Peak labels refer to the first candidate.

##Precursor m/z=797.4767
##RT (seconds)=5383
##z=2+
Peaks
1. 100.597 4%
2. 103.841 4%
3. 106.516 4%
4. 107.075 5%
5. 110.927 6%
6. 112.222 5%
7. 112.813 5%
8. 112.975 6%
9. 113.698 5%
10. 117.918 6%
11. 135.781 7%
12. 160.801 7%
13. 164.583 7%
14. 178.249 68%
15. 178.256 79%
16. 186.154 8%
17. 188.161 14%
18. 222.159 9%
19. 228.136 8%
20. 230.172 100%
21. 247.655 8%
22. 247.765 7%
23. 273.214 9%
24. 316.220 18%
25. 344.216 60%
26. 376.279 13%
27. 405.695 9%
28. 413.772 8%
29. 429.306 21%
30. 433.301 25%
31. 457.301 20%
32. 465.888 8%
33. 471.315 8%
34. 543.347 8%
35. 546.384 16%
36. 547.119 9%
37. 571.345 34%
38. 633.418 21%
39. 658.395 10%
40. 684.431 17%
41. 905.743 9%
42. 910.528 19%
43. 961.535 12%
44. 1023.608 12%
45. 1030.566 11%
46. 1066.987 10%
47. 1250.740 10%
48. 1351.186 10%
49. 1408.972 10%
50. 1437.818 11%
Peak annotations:
230.172 → cleaved tag
344.216 → b1
571.345 → b3
433.301 → y2
429.306 → a2
633.418 → y4
457.301 → b2
910.528 → y6
316.220 → a1
684.431 → b4
546.384 → y3
376.279 → y1
1023.608 → y7
961.535 → b6
1030.566 → b7-H2O
1250.740 → y9
543.347 → a3
Likeliest peptide: (tmt)-NINLNYSLGK(tmt)
ID confidence: 99%
Alternative assignments: nothing close
Modified residues: a TMT 6/10/11-plex tag on the N-terminus and a TMT 6/10/11-plex tag on K10
Molecular formula: C66[13C]8H122N16[15N]2O20
Error: +6.1 ppm
Intensity explained: 52%
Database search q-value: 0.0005
From protein: DUF2812 domain-containing protein (Dhaf_2491, B8FUA5)

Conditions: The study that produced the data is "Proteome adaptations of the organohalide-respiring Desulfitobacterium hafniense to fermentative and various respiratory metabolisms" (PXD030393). The sample was prepared from Desulfitobacterium hafniense DCB-2. Conditions of this sample: strain: DCB-2; material: cells; extract: OFF-Gel peptide fraction; fraction: 12. The proteins had been digested by trypsin. Instrument: Orbitrap Fusion Lumos (fragmentation by HCD).